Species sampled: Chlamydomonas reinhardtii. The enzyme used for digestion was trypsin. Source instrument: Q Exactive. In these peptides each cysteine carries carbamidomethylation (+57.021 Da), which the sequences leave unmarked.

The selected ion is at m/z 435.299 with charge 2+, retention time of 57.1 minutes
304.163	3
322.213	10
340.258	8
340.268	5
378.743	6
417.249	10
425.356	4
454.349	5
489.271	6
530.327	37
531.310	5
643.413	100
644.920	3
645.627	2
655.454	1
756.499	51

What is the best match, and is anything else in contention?
ILILLER
How sure: 98%

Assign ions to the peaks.
304.16 [y2]; 417.25 [y3]; 530.33 [y4]; 643.41 [y5]; 322.21 [y5^2]; 756.50 [y6]; 340.26 [b3]